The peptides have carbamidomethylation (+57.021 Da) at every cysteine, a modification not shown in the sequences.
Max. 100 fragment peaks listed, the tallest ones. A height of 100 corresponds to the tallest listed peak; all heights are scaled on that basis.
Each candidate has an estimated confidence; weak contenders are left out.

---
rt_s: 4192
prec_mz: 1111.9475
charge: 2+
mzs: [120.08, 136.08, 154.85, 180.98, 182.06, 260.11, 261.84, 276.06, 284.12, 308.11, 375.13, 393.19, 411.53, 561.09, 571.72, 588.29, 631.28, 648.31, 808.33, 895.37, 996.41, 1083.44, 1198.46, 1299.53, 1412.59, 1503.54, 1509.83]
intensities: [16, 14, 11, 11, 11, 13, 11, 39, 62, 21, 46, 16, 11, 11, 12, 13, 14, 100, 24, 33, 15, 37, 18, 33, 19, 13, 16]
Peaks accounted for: 120.08 immonium F, 260.11 int CV, 276.06 b2, 308.11 int FC, 375.13 b3, 393.19 y3, 631.28 y6-NH3, 648.31 y6, 808.33 y7, 895.37 y8, 996.41 y9, 1083.44 y10, 1198.46 y11, 1299.53 y12, 1412.59 y13
Plausible peptides:
1) DCVFCELTDSTSCPGTSMR, 99%
Calculated monoisotopic mass: 2221.8748 Da
Cleavages seen: 11 of 18
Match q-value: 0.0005

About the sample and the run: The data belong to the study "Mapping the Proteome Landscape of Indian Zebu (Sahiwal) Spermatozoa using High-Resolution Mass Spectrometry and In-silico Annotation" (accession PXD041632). Material from Bos taurus was analysed. Conditions of this sample: strain: Sahiwal; material: spermatozoa. The proteins underwent trypsin digestion. MS/MS acquired on maXis.